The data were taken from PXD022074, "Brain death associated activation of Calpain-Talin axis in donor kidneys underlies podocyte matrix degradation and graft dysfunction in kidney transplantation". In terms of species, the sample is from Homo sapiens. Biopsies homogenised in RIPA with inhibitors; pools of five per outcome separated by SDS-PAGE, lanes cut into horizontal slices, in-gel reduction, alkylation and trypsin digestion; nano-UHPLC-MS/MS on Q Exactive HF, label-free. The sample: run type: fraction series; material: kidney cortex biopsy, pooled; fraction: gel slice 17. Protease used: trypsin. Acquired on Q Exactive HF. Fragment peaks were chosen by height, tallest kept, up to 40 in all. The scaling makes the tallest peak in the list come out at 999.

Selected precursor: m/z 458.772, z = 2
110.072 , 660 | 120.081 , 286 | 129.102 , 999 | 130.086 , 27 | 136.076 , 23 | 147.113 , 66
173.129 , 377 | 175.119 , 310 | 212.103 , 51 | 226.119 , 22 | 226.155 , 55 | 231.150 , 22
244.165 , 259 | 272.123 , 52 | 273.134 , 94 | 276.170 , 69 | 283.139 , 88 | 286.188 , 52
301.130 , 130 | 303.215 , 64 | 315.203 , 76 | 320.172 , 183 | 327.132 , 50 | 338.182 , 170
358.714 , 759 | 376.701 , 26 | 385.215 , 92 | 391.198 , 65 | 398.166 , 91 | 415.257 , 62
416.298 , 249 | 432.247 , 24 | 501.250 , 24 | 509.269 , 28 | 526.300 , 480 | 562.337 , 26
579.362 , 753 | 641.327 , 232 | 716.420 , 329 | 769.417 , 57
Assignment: SLHYIKR [99%]
Molecular formula: C42H69N13O10 | Explained intensity: 57% | Protein's organism: Homo sapiens | Neutral mass: 915.529 Da
Ion assignments: 110.072: imm. H | 136.076: imm. Y | 173.129: a2 | 175.119: y1 | 273.134: int(HY-28) | 286.188: y2-17 | 301.130: int(HY) | 303.215: y2 | 320.172: b3-18 | 338.182: b3 | 358.714: y5^2+ | 415.257: y6^2+ | 416.298: y3 | 501.250: b4 | 562.337: y4-17 | 579.362: y4 | 716.420: y5
Another precursor seems to contribute: FKDPNAPK, 2+, precursor 458.75. Ions: 147.113: y1 | 244.165: y2 | 276.170: b2 | 315.203: y3 | 391.198: b3 | 526.300: y5 | 641.327: y6 | 769.417: y7